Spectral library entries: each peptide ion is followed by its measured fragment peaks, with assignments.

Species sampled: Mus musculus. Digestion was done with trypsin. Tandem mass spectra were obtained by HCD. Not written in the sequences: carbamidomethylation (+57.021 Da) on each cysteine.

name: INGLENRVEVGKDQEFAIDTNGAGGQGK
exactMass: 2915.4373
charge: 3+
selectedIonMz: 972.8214
moz: [1499.720, 1382.805, 1381.783, 1364.627, 1336.653, 1235.596, 1223.570, 1181.627, 1124.606, 1088.536, 1064.528, 1025.538, 1017.495, 967.153, 966.824, 964.467, 963.938, 957.053, 955.477, 954.479, 950.482, 937.551, 935.456, 920.436, 919.930, 915.445, 914.963, 904.411, 896.496, 887.918, 852.059, 841.431, 789.382, 712.877, 688.343, 574.294, 446.238, 285.155, 276.134, 204.134]
int: [219, 224, 499, 203, 282, 494, 287, 173, 607, 602, 281, 514, 632, 440, 213, 282, 187, 999, 377, 174, 246, 655, 161, 347, 217, 159, 167, 889, 180, 202, 210, 249, 428, 218, 164, 194, 273, 162, 160, 165]
assignment: [null, null, null, null, "y26-NH3²⁺", "y13", null, "b11", "b10", "y12", "b19²⁺", "b9", "y11", "parent-NH3³⁺", "parent-H2O³⁺", null, null, null, null, null, "b17²⁺", null, null, null, null, null, "b16²⁺", "y10", "b8", "y18-H2O²⁺", null, "b15²⁺", "y9", "b13²⁺", "y8", "y7", "y5", "b3", null, "y2"]
Posterior probability: 99%

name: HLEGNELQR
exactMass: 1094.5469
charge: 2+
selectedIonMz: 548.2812
moz: [958.493, 863.423, 854.437, 845.411, 755.367, 716.369, 680.307, 592.305, 539.275, 538.765, 531.239, 530.269, 484.325, 457.298, 362.182, 251.150, 243.108, 223.155, 216.945, 210.025, 178.134, 175.119, 173.128, 159.076, 147.113, 138.066, 136.075, 131.081, 130.086, 129.102, 129.066, 125.071, 113.071, 110.072, 102.055, 101.071, 86.097, 84.081, 84.045, 83.061]
int: [351, 56, 74, 617, 229, 283, 63, 142, 156, 122, 58, 74, 547, 68, 188, 654, 160, 754, 98, 71, 63, 302, 60, 48, 168, 137, 85, 59, 84, 282, 49, 53, 67, 999, 55, 157, 189, 106, 74, 59]
assignment: ["y8", null, null, "y7", null, "y6", null, null, "parent-H2O²⁺", null, null, null, null, null, "b3-H2O", "b2", null, "a2", null, null, null, "y1", null, null, null, null, null, null, null, null, null, null, null, "H immonium", "E immonium", "Q immonium", "L/I immonium", null, "E-H2O immonium", null]
Posterior probability: 99%

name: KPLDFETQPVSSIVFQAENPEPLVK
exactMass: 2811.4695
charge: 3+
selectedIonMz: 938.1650
moz: [1688.885, 1541.825, 1442.752, 1424.743, 1370.731, 1329.673, 1311.664, 1271.663, 1155.602, 1124.594, 1107.570, 1106.571, 1027.520, 996.535, 959.483, 941.463, 925.498, 831.409, 796.457, 771.419, 730.385, 721.879, 712.873, 682.413, 665.337, 656.332, 647.326, 621.823, 578.306, 564.309, 536.309, 528.772, 456.319, 335.172, 310.212, 284.160, 276.134, 246.181, 211.144, 197.128]
int: [109, 315, 278, 96, 493, 240, 279, 823, 251, 398, 282, 95, 101, 857, 972, 132, 632, 216, 467, 116, 123, 94, 214, 842, 112, 189, 204, 92, 212, 108, 112, 141, 999, 118, 120, 129, 196, 165, 122, 125]
assignment: ["b15", "b14", "b13", "b13-H2O", "y12", "b12", "b12-H2O", "y11", "b10", "y10", "y10-NH3", "y20²⁺", null, "y9", "b8", "b8-H2O", "y8", null, "y7", "b14²⁺", null, "b13²⁺", "b13-H2O²⁺", "y6", "b12²⁺", "b12-H2O²⁺", null, "b11²⁺", "b10²⁺", null, "int(PEPLV)", "b9²⁺", "y4", null, "int(PLV)", "int(PVS)", "int(FQ)", "y2", "int(PL)", "int(PV)"]
Posterior probability: 99%

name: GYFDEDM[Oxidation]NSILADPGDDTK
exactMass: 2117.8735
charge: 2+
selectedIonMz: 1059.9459
moz: [1511.674, 1507.666, 1444.654, 1443.646, 1392.634, 1245.600, 1171.429, 1170.450, 1131.558, 1091.605, 1075.360, 1058.336, 1057.351, 1044.524, 1042.507, 1040.332, 933.462, 931.437, 818.353, 768.245, 747.316, 729.308, 727.253, 709.242, 632.289, 614.280, 535.236, 507.173, 504.197, 486.183, 483.189, 478.214, 468.167, 385.135, 368.161, 363.187, 263.103, 248.161, 221.092, 193.097]
int: [16, 25, 16, 14, 22, 46, 21, 19, 55, 26, 21, 20, 18, 58, 17, 16, 14, 204, 149, 14, 187, 21, 17, 15, 999, 60, 32, 18, 17, 21, 18, 17, 18, 63, 18, 40, 24, 57, 42, 52]
assignment: [null, "y14", null, null, "y13", "y12", "b10-NH3", "b10-H2O", "y11", null, "b9", "b9-NH3", "b9-H2O", "y10", null, null, null, "y9", "y8", null, "y7", "y7-H2O", "b6", "b6-H2O", "y6", "y6-H2O", "y5", "int(FDED)", null, "int(PGDDT)", "b4", "y4", null, "int(DPGD)", "b3", "y3", "int(FD)", "y2", "b2", "a2"]
Posterior probability: 99%